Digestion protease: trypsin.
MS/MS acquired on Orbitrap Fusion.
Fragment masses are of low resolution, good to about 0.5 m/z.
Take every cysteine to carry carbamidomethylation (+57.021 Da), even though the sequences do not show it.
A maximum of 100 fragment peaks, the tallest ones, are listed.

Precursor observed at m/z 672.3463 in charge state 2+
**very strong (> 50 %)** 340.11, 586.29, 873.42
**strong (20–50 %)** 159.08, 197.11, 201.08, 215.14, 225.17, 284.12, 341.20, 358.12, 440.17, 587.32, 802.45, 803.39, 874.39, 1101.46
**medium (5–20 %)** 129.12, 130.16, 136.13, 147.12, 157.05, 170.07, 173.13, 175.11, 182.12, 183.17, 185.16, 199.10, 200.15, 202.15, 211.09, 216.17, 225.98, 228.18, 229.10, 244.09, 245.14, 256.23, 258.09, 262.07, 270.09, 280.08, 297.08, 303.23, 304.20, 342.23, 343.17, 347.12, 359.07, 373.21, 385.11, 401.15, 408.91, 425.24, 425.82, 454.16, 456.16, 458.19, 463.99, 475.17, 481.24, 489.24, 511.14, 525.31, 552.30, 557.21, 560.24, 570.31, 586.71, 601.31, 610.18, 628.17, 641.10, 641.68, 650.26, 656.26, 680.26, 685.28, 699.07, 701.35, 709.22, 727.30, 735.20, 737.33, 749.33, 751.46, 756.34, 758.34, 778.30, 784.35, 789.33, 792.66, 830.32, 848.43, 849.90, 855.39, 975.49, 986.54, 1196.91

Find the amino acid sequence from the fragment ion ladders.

From precursor m/z 672.3463 and charge 2+, the neutral mass comes to 1342.678 Da.

y ions: C-terminus first, starting mass water plus a proton (19.018):
y1 147.12: +128.10 = K/Q
y? 303.23: +156.11 = a gap, perhaps R, or G + V
y? 489.24: +186.01 = W
y? 586.29: +97.05 = P
y? 701.35: +115.06 = D
y? 802.45: +101.10 = T
y? 873.42: +70.97 = A
y? 986.54: +113.12 = L/I
y? 1101.46: +114.92 = D
Between the last y ion and the whole peptide (MH+): 242.23 = a gap, perhaps E + L/I, or K/Q + N

In the b series, reading runs from the N-terminus and begins at a proton (1.007):
b? 358.12: +357.11 = residues left unassigned
b? 758.34: +400.22 = residues left unassigned
b? 855.39: +97.05 = P

Result: [242.23 Da]DLATDPW[156.11 Da](K/Q), incomplete where a mass is shown. Each L may be isoleucine.

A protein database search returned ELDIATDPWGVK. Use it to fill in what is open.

- EL: calculated 242.127, observed 242.23
- GV: calculated 156.090, observed 156.11
Its calculated mass is 1342.677 Da, and the precursor gives 1342.678.

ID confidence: 0.99
Marked peaks:
y1: 147.12
y3: 303.23
y4: 489.24
y5: 586.29
y6: 701.35
y7: 802.45
y8: 873.42
y9: 986.54
y10: 1101.46
b3: 358.12
b7: 758.34
b8: 855.39
y1-H2O: 129.12
y2-H2O: 228.18
y2-NH3: 229.10
y7-H2O: 784.35
b2-H2O: 225.17
b3-H2O: 340.11
b4-NH3: 454.16
a2: 215.14
immonium W: 159.08
y7 iso1: 803.39
y8 iso1: 874.39